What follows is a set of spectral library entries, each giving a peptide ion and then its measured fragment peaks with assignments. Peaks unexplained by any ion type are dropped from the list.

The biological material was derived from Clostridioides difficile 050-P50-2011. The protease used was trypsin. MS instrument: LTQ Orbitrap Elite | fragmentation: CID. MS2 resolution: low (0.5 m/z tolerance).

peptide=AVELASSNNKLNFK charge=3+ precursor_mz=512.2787
171.12 3 b(2)
413.27 3 b(4)
484.27 2 b(5)
488.85 2 y(13)+++
526.53 6 y(9)++
561.98 17 y(10)++
618.57 22 y(11)++
683.07 100 y(12)++
Match probability: 99%

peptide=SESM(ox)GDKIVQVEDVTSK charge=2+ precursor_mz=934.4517
434.30 24 y(4)
549.44 16 y(5)
623.24 27 b(6)
678.37 13 y(6)
777.45 41 y(7)
826.81 100 y(15)++
905.42 61 y(8)
963.61 24 b(9)
1004.58 48 y(9)
1005.57 20 y(9) 13C
1117.69 26 y(10)
1118.62 19 y(10) 13C
1319.76 27 b(12)
1417.88 15 y(13)
Match probability: 99%

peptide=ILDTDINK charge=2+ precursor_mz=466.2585
199.17 17 a(2)
227.20 20 b(2)
342.25 4 b(3)
374.23 2 y(3)
457.47 20 p-H2O++
489.34 2 y(4)
590.40 8 y(5)
591.49 3 y(5) 13C
687.48 2 y(6)-H2O
688.44 2 y(6)-NH3
705.41 100 y(6)
706.41 26 y(6) 13C
818.48 10 y(7)
819.53 4 y(7) 13C
Match probability: 99%

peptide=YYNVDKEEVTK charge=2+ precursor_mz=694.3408
248.22 9 y(2)
299.14 48 a(2)
327.12 18 b(2)
329.27 3 y(3)-H2O
347.24 9 y(3)
441.17 33 b(3)
458.25 4 y(4)-H2O
476.35 20 y(4)
477.38 4 y(4) 13C
512.25 13 a(4)
531.48 93 y(9)++
540.17 15 b(4)
587.40 5 y(5)-H2O
605.43 22 y(5)
606.48 6 y(5) 13C
613.02 64 y(10)++
637.34 3 b(5)-H2O
655.31 20 b(5)
656.34 4 b(5) 13C
685.22 33 p-H2O++
715.37 4 y(6)-H2O
733.41 51 y(6)
734.48 14 y(6) 13C
783.47 4 b(6)
830.43 6 y(7)-H2O
848.44 100 y(7)
849.45 42 y(7) 13C
894.51 4 b(7)-H2O
912.44 12 b(7)
913.41 7 b(7) 13C
929.53 4 y(8)-H2O
947.53 44 y(8)
948.54 19 y(8) 13C
1041.42 18 b(8)
1042.59 10 b(8) 13C
1044.55 21 y(9)-NH3
1045.65 7 y(9)-NH3 13C
1061.57 73 y(9)
1062.55 35 y(9) 13C
1122.58 2 b(9)-H2O
1123.61 4 b(9)-NH3
1140.57 28 b(9)
1141.54 14 b(9) 13C
1207.67 3 y(10)-NH3
1241.61 17 b(10)
1242.60 12 b(10) 13C
Match probability: 99%

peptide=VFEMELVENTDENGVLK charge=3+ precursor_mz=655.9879
376.29 10 b(3)
416.23 8 y(4)
495.29 15 y(9)++
559.92 42 y(10)++
596.94 23 b(10)++
609.40 16 y(11)++
636.24 22 b(5)
730.41 10 y(13)++
749.41 19 b(6)
750.30 11 b(6) 13C
774.46 26 y(7)
848.48 28 b(7)
849.47 16 b(7) 13C
851.62 100 y(15)-H2O++
875.51 10 y(8)
989.56 10 y(9)
1118.77 8 y(10)
Match probability: 99%